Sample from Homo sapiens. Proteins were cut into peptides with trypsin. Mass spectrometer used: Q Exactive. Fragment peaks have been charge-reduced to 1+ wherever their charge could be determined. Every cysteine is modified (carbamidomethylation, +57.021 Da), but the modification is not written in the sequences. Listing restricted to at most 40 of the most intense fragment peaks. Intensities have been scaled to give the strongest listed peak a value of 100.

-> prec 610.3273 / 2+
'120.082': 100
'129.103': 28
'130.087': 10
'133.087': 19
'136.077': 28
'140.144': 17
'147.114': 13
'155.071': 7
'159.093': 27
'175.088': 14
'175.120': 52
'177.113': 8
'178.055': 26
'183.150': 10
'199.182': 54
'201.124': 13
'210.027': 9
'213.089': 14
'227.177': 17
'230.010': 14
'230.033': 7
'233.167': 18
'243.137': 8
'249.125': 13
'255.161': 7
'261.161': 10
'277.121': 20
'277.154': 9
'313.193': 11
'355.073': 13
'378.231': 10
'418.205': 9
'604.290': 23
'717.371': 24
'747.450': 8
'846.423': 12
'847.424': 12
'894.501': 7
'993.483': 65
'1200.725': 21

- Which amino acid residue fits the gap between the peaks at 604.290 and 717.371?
  Observed 113.081, residue mass 113.084, matched to leucine or isoleucine (L/I).

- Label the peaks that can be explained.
  y1 +R at 175.120; y3 +QD at 418.205; y4 +W at 604.290; y5 +L at 717.371; y6 +E at 846.423; y7 +F at 993.483; b2 +LI at 227.177; a2 at 199.182; int. IF-CO at 233.167; int. EL at 243.137; int. FE-CO at 249.125; int. IF at 261.161; int. FE at 277.121; imm(F) at 120.082; imm(W) at 159.093; y6 M+1 at 847.424

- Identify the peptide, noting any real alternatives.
  LIFELWQDR
ID confidence: very strong
Next best: none in contention